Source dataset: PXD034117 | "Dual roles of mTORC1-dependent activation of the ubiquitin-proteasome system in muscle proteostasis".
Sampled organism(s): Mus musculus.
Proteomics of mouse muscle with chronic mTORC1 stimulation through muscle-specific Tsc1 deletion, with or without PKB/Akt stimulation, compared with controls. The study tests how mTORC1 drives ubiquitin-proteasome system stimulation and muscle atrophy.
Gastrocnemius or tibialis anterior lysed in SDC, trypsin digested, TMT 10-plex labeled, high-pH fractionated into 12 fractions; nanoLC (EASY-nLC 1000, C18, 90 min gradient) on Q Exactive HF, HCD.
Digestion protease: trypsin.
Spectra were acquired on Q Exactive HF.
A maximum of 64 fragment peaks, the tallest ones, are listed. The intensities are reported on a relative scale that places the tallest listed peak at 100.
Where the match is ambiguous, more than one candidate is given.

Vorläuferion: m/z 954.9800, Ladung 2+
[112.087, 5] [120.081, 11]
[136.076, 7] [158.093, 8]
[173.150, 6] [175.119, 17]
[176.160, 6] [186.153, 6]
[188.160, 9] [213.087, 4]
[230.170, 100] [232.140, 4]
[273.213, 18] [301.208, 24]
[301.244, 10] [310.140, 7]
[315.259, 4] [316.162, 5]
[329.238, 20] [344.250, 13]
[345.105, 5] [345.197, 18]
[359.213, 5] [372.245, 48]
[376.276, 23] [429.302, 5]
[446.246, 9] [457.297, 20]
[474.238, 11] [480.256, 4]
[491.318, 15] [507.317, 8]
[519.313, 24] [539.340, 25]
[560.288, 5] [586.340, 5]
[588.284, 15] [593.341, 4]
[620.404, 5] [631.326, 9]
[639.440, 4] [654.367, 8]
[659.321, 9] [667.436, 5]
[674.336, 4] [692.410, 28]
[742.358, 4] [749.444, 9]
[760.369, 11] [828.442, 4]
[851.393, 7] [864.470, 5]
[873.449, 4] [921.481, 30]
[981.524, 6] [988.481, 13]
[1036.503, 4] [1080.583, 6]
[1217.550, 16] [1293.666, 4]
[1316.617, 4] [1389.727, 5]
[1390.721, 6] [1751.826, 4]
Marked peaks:
- 112.087: immonium R-NH3
- 120.081: immonium F
- 158.093: y1-NH3
- 175.119: y1
- 230.170: tag ion
- 232.140: y2
- 316.162: y3-NH3
- 345.105: DGGD internal
- 345.197: b1
- 446.246: a2
- 474.238: b2
- 480.256: y4
- 560.288: a3
- 588.284: b3
- 593.341: y5
- 631.326: a4
- 659.321: b4
- 692.410: y6
- 742.358: b5-H2O
- 760.369: b5
- 873.449: b6
- 921.481: y9
- 988.481: b7
- 1036.503: y10
- 1217.550: b10
- 1316.617: b11
Likeliest peptide: [TMT6plex]-DENATLDGGDVLFTGR
Confidence: 99%
Modifications: a TMT 6/10/11-plex tag on the N-terminus
Theoretical neutral mass: 1907.9428 Da
Error: +1.4 ppm
Intensity explained: 47%
Backbone bonds with an ion: 12 of 15
Source protein: N(G),N(G)-dimethylarginine dimethylaminohydrolase 1 (Ddah1, Q9CWS0)
Species: Mus musculus
Neutral mass: 1907.945 Da
Residues the ladder does not order: G8-D10, F13-T14